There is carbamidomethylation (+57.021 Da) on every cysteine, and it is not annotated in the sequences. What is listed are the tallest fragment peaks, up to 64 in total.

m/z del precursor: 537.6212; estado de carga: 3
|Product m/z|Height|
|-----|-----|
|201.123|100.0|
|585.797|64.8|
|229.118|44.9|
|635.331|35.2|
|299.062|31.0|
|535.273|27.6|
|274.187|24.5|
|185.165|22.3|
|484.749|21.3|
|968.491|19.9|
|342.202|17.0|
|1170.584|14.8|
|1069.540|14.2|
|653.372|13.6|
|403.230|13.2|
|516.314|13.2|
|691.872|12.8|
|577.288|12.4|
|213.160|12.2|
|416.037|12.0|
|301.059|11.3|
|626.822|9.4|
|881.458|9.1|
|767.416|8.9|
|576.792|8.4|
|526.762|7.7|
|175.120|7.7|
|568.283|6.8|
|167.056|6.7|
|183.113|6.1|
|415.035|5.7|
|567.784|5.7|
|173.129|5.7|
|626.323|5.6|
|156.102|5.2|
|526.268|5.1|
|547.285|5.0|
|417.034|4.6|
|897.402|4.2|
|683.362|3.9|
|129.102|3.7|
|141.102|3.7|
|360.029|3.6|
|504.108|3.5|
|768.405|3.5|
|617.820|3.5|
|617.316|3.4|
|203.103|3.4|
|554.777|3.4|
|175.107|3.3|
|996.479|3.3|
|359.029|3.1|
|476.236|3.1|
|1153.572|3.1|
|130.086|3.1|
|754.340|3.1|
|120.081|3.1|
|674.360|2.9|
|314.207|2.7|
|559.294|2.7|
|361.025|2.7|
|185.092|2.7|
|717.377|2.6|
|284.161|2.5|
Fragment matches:
- 175.12: y1
- 274.19: y2
- 403.23: y3
- 516.31: y4
- 653.37: y5
- 767.42: y6
- 881.46: y7
- 968.49: y8
- 484.75: y8²⁺
- 1069.54: y9
- 535.27: y9²⁺
- 1170.58: y10
- 585.80: y10²⁺
- 635.33: y11²⁺
- 691.87: y12²⁺
- 229.12: b2
- 342.20: b3
- 476.24: y8-NH3²⁺
- 526.27: y9-H2O²⁺
- 526.76: y9-NH3²⁺
- 576.79: y10-H2O²⁺
- 577.29: y10-NH3²⁺
- 626.32: y11-H2O²⁺
- 626.82: y11-NH3²⁺
- 683.36: y12-NH3²⁺
- 201.12: a2
- 314.21: a3
- 175.11: internal TT-CO
- 185.09: internal TT-H2O
- 185.17: internal IV-CO
- 203.10: internal TT
- 213.16: internal IV
Best hit: DIIVTTSNNHIEVR (near certain, 99%)
Mods: none; Formula: C68H115N21O24; Calculated mass: 1609.8424 Da; Explained intensity: 77%; Protein match: Heat shock protein beta-7 (HSPB7, Q9UBY9); Location: 95-108; Organism: Homo sapiens; Precursor neutral mass: 1609.842 Da; Order taken from the database: D1-I2

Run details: The sample was prepared from Homo sapiens. The method of fragmentation was HCD.